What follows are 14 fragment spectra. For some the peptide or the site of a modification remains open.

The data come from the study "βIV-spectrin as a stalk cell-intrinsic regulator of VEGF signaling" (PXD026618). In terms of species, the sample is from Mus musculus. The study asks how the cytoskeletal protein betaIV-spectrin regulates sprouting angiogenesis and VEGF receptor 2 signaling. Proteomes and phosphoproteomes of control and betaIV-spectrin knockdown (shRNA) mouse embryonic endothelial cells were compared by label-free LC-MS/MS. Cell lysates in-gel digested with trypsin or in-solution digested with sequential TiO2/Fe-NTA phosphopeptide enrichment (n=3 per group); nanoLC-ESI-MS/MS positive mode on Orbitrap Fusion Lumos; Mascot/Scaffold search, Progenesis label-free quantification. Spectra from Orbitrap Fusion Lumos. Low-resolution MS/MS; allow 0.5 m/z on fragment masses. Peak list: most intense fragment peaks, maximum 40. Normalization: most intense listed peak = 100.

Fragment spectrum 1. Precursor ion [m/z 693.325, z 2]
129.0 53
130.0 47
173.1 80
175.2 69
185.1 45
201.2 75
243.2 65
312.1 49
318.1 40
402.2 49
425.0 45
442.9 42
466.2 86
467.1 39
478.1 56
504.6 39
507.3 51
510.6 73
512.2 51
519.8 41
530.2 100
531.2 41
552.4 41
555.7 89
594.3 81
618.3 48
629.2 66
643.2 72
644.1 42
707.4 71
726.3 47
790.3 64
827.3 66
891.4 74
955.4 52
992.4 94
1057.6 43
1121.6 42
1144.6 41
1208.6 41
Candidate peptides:
#1 ISETTM(ox)LQSGM(ox)R [99%]
Intensity explained: 24%
Explained peaks:
173.1 → a(2)
175.2 → y(1)
201.2 → b(2)
312.1 → b(3)-H2O
466.2 → y(4)
594.3 → y(5)
707.4 → y(6)
955.4 → y(8)

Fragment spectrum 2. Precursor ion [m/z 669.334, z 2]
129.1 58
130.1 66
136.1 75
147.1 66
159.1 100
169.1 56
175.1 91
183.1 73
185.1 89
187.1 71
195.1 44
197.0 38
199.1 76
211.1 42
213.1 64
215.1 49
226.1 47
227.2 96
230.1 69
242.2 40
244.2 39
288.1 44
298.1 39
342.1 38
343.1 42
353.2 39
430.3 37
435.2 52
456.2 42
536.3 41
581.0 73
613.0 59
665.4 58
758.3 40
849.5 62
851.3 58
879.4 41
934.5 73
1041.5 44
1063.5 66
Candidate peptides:
#1 LPEM(ox)WETLFR [99%]
Intensity explained: 25%
Explained peaks:
159.1 → immonium W
175.1 → y(1)
183.1 → a(2)
211.1 → b(2)
435.2 → y(3)
536.3 → y(4)
613.0 → y(9)++
665.4 → y(5)
851.3 → y(6)

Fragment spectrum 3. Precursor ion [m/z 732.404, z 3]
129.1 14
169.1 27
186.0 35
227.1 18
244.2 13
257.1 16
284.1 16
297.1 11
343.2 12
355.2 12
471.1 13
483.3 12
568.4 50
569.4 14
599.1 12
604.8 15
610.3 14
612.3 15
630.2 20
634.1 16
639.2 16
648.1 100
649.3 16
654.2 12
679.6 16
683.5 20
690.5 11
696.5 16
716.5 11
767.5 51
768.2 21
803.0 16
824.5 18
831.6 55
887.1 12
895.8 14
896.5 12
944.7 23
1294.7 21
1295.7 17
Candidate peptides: unidentified

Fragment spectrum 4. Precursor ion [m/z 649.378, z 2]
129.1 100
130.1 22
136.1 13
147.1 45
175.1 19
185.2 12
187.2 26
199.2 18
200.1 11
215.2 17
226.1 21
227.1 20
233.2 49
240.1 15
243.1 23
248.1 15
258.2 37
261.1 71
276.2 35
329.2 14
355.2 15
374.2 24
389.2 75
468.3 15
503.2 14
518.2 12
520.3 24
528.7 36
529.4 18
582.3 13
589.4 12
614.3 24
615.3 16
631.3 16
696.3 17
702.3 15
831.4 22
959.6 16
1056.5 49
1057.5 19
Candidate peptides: none found

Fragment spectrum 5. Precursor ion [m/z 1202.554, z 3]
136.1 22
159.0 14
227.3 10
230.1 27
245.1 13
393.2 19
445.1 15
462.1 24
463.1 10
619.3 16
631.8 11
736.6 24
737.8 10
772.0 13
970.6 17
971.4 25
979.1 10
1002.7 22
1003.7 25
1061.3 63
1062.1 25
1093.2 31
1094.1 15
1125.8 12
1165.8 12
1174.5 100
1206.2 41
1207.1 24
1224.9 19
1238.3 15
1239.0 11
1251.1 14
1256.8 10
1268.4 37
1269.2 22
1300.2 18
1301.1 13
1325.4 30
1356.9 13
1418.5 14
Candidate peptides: not identified

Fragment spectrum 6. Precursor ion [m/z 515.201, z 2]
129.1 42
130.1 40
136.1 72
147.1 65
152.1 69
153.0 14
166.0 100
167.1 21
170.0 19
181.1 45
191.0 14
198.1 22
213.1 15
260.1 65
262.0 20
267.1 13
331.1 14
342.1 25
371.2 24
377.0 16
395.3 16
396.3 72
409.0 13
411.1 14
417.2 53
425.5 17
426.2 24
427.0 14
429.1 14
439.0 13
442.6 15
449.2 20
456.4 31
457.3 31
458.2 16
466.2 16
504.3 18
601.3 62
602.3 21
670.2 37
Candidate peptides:
#1 NM(ox)S(ph)PDEIK [99%]
Intensity explained: 33%
Explained peaks:
129.1 → y(1)-H2O
147.1 → y(1)
260.1 → y(2)
262.0 → b(2)
331.1 → b(3)-H3PO4
371.2 → y(3)-H2O
411.1 → b(3)-H2O
429.1 → b(3)
466.2 → precursor-H3PO4++
504.3 → y(4)
601.3 → y(5)
602.3 → y(5) isotope
670.2 → y(6)-H3PO4

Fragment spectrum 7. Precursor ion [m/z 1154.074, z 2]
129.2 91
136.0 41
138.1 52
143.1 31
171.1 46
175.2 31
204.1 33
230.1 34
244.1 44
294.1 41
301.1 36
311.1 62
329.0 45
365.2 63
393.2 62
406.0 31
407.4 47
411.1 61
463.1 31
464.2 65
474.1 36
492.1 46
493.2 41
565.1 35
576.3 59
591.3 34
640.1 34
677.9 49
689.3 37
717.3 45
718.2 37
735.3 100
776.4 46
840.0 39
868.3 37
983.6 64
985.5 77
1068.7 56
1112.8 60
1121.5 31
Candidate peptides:
#1 AVTGYKDPYSGNTISLFQAM(ox)K [99%]
Intensity explained: 41%
Explained peaks:
136.0 → immonium Y
143.1 → a(2)
171.1 → b(2)
244.1 → a(3)
294.1 → y(2)
301.1 → a(4)
311.1 → b(4)-H2O
329.0 → b(4)
365.2 → y(3)
464.2 → a(5)
492.1 → b(5)
493.2 → y(4)
640.1 → y(5)
677.9 → b(13)++
717.3 → b(7)-H2O
735.3 → b(7)

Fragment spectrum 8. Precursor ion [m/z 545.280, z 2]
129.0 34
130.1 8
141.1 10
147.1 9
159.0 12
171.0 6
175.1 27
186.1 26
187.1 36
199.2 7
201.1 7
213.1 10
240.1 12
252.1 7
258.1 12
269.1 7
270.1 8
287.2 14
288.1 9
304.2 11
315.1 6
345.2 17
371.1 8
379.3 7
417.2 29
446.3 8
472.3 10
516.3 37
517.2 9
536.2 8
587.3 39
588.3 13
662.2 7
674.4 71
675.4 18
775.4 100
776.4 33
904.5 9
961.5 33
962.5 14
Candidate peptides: none found

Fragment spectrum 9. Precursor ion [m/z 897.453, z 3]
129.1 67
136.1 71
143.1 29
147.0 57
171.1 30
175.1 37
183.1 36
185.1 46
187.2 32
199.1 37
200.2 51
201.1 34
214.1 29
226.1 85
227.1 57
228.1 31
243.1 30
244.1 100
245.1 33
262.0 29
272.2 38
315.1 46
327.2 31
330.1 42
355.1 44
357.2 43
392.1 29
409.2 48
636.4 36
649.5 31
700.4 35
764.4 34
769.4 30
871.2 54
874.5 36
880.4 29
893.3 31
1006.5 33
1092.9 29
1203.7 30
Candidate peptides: none found

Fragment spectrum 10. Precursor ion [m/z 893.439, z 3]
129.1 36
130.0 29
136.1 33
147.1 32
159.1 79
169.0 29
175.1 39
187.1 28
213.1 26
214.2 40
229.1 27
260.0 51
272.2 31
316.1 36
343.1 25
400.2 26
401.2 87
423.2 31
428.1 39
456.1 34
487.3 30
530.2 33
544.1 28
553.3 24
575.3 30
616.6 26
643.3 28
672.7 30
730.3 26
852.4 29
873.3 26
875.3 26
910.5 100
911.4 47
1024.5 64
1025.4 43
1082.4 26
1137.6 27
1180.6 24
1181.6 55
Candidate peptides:
#1 QLWFPSNYVEEM(ox)INPAVLEPER via the M+1 peak [98%]
Intensity explained: 50%
Explained peaks:
136.1 → immonium Y
159.1 → immonium W
175.1 → y(1)
214.2 → a(2)
400.2 → a(3)
401.2 → y(3)
428.1 → b(3)
530.2 → y(4)
575.3 → b(4)
643.3 → y(5)
873.3 → b(7)
910.5 → y(8)
911.4 → y(8) isotope
1024.5 → y(9)
1025.4 → y(9) isotope
1137.6 → y(10)

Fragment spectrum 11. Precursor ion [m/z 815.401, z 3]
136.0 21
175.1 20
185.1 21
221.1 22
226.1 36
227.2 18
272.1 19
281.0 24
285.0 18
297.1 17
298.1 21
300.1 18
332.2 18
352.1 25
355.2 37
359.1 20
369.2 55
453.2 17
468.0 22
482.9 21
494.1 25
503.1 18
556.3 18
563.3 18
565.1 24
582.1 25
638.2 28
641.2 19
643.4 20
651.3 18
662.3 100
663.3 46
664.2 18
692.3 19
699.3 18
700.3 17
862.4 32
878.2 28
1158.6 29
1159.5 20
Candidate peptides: not identified

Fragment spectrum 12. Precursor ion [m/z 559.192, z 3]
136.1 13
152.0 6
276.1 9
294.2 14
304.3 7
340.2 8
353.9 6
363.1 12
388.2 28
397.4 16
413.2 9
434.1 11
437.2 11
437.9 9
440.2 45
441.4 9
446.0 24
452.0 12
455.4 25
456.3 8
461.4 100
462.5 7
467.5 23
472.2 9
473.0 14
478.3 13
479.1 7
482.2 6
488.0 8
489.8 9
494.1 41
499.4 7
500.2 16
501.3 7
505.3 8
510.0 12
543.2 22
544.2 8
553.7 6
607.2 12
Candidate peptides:
#1 RHS(ph)HS(ph)HS(ph)PM(ox)STR [90%]
Intensity explained: 16%
Explained peaks:
276.1 → y(2)
294.2 → b(2)
304.3 → y(5)++
363.1 → y(3) or b(3)-H3PO4
452.0 → b(6)++
500.2 → b(4)-H3PO4
501.3 → b(4)-H3PO4 isotope
510.0 → y(4)
607.2 → y(5)

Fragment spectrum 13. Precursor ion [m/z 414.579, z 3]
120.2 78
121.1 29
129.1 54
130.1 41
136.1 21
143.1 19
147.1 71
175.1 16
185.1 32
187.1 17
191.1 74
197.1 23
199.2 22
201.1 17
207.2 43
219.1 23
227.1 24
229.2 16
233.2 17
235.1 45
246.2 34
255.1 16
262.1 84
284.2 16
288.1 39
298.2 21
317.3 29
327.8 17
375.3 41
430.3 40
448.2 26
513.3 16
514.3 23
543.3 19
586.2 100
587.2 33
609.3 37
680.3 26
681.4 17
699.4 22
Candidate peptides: none found

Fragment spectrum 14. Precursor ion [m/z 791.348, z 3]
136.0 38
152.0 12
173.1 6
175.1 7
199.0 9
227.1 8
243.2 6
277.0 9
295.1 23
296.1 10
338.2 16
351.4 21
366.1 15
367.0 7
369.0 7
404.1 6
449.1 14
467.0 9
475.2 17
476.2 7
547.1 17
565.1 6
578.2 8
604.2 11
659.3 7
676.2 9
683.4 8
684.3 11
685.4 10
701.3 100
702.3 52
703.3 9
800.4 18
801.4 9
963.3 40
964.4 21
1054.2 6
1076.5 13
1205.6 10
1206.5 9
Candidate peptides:
#1 (-nh3)-QNS(ph)ATESADSIEIYVPEAQTR [60%]
#2 (-nh3)-QNSAT(ph)ESADSIEIYVPEAQTR [25%]
#3 (-nh3)-QNSATES(ph)ADSIEIYVPEAQTR [10%]
Explained peaks (best match):
136.0 → immonium Y
175.1 → y(1)
295.1 → b(3)-H3PO4
351.4 → y(6)++
366.1 → b(4)-H3PO4
404.1 → y(3)
475.2 → y(4)
476.2 → y(4) isotope
547.1 → b(5)-H2O
565.1 → b(5)
604.2 → y(5)
676.2 → b(6)-H2O
684.3 → y(6)-NH3
701.3 → y(6)
702.3 → y(6) isotope
800.4 → y(7)
801.4 → y(7) isotope
963.3 → y(8)
964.4 → y(8) isotope
1054.2 → b(10)
1076.5 → y(9)
1205.6 → y(10)
1206.5 → y(10) isotope